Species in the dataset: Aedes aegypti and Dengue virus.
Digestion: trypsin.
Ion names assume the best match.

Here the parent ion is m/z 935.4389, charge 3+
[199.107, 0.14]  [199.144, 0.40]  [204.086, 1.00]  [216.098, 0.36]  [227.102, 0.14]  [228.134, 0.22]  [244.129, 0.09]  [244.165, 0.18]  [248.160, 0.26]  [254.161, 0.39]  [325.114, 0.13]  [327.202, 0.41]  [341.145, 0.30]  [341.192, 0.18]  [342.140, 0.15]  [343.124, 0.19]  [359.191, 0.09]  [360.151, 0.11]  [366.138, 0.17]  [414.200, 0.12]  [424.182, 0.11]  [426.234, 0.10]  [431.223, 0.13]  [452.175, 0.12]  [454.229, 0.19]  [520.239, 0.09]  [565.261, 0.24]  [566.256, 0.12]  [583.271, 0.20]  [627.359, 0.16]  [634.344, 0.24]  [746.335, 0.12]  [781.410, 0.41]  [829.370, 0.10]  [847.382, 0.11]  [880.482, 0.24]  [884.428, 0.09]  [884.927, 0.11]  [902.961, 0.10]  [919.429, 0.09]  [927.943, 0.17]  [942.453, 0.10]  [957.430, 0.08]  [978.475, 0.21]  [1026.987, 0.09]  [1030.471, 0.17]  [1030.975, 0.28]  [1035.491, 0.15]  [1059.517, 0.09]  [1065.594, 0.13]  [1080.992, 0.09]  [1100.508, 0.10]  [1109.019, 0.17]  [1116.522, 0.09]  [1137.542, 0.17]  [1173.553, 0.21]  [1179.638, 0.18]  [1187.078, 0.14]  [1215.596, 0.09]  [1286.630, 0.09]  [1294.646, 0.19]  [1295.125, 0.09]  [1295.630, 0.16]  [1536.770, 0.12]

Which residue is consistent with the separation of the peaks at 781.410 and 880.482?
It works out to 99.072, which fits valine (V) (residue mass 99.068).

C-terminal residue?
That is lysine (K).

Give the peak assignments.
216.098 [b(2)]; 244.129 [internal SGV]; 248.160 [y(2)]; 342.140 [b(4)-H2O]; 343.124 [b(4)-NH3]; 359.191 [y(3)-H2O]; 360.151 [b(4)]; 634.344 [y(6)]; 781.410 [y(7)]; 880.482 [y(8)]; 884.428 [y(17) 2+]; 884.927 [y(17) 2+ M+1]; 919.429 [y(18)-NH3 2+]; 927.943 [y(18) 2+]; 978.475 [y(19) 2+]; 1026.987 [y(20)-NH3 2+]; 1035.491 [y(20) 2+]; 1065.594 [y(10)]; 1100.508 [y(21)-NH3 2+]; 1109.019 [y(21) 2+]; 1173.553 [y(22) 2+]; 1179.638 [y(11)]; 1294.646 [y(12)]; 1295.125 [y(25) 2+]; 1295.630 [y(25) 2+ M+1]; 1536.770 [y(14)]

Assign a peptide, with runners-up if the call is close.
TNSGVEFNTSGSSNQDNGKVFGSLETK
Confidence: confident, 99%

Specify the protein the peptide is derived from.
AAEL001872-PA (AaeL_AAEL001872, Q17K02, Aedes aegypti), residues 34 to 60.

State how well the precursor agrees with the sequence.
With a calculated m/z of 935.4372, the error comes to +1.9 ppm.

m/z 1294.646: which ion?
The peak at m/z 1294.646 is assigned to y(12), which represents the last 12 residues (DNGKVFGSLETK), charge 1+.

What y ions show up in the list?
y2, y6, y7, y8, y10, y11, y12, y14, y17, y18, y19, y20, y21, y22 and y25.